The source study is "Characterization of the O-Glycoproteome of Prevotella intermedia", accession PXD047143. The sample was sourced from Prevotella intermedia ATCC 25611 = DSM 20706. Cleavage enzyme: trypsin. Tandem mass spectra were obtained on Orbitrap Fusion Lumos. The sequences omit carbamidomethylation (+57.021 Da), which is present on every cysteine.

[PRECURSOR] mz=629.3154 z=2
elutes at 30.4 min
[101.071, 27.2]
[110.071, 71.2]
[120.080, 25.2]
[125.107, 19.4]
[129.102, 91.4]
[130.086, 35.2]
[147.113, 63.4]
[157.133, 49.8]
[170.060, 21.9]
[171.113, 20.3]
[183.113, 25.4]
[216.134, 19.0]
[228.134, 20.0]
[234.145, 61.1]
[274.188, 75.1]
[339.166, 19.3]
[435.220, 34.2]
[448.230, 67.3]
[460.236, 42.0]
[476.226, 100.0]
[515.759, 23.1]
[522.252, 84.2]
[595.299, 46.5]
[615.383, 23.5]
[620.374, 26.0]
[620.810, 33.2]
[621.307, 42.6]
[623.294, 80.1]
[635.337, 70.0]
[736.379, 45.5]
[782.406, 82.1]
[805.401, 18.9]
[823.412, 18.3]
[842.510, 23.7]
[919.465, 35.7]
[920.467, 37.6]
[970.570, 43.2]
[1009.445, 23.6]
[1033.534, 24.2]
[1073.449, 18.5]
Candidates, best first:
* (-17.03)-QVQHFLSSNSK | 0.99
Mods: cyclisation to pyroglutamate on the N-terminus | Elemental formula: C55H84N16O18 | Monoisotopic mass: 1256.6150 Da | Precursor mass error: +1.0 ppm | Share of listed intensity explained: 72% | Bond coverage: 7 of 10 | Observed mass: 1256.616 Da | Stretches of unproven order: Q1-Q3, S8-N9
Explained peaks:
147.11  y1
234.15  y2
435.22  y4
522.25  y5
635.34  y6
782.41  y7
919.47  y8
460.24  y8++
339.17  b3
476.23  b4
623.29  b5
736.38  b6
823.41  b7
129.10  y1-H2O
130.09  y1-NH3
216.13  y2-H2O
805.40  b7-H2O
183.11  a2
448.23  a4
595.30  a5
228.13  internal-VQ
101.07  immonium Q
110.07  immonium H
120.08  immonium F
920.47  y8 isotope